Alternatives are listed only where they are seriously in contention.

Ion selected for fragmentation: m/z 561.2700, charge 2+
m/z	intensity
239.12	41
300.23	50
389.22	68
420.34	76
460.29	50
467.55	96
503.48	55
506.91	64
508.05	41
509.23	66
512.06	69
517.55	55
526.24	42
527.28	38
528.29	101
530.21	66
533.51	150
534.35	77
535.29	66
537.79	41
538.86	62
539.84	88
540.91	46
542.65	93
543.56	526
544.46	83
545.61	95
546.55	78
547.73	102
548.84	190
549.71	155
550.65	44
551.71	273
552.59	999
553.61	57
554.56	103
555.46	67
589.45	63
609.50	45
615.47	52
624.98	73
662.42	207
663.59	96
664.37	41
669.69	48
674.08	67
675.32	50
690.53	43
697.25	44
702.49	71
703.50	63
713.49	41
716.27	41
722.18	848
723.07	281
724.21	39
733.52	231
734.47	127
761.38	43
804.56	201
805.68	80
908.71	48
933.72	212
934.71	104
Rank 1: STEAAELDTGK [0.99]
Modifications: none | Calculated mass: 1120.5248 Da | Explained intensity: 38% | Backbone bonds with an ion: 6 of 10 | Precursor neutral mass: 1120.525 Da | Cleavage: one end was not made by the enzyme | Order not shown by the fragments: S1-T2, D8-K11
Identified fragments: y4 (420.34) | y5 (533.51) | y6 (662.42) | y7 (733.52) | y8 (804.56) | y9 (933.72) | y9++ (467.55) | b4 (389.22) | b5 (460.29) | b6 (589.45) | b7 (702.49) | b3-H2O (300.23) | prec-H2O++ (552.59) | y6 iso1 (663.59) | y7 iso1 (734.47) | y8 iso1 (805.68) | y9 iso1 (934.71)

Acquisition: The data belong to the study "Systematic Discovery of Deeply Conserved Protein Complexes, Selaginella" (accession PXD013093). Sample: Selaginella moellendorffii. Protease: trypsin. Acquisition instrument: Orbitrap Fusion Lumos. The fragment scans are low resolution (about ±0.5 m/z).